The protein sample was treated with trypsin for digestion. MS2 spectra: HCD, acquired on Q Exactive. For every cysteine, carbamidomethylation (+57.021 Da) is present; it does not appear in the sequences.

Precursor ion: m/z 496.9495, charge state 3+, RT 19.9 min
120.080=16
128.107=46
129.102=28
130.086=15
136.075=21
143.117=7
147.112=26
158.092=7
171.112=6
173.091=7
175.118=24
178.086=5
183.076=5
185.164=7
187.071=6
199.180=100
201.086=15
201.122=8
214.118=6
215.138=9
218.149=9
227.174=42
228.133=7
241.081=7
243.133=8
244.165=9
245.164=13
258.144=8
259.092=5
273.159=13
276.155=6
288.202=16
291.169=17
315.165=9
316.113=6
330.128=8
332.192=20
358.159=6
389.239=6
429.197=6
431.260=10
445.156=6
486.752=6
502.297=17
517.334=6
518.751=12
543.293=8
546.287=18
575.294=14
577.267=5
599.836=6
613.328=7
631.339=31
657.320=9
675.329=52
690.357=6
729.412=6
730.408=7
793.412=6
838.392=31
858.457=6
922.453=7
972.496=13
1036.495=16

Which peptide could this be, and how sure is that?
ILLLNEM[+15.9949]EKLEK
Chance of being right: 99%
Competing matches: none

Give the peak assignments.
199.180 → a2
227.174 → b2
129.102 → y1-H2O
147.112 → y1
1036.495 → y8
130.086 → y1-NH3
575.294 → y9(2+)
972.496 → b8
518.751 → y8(2+)
258.144 → y2-H2O
543.293 → y9-CH4SO(2+)
922.453 → y7
793.412 → y6
389.239 → y3
729.412 → y6-CH4SO
276.155 → y2
517.334 → y4
486.752 → y8-CH4SO(2+)
858.457 → y7-CH4SO

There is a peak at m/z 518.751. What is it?
Peak m/z 518.751 -> y8(2+): the last 8 residues (NEMEKLEK), charge 2+.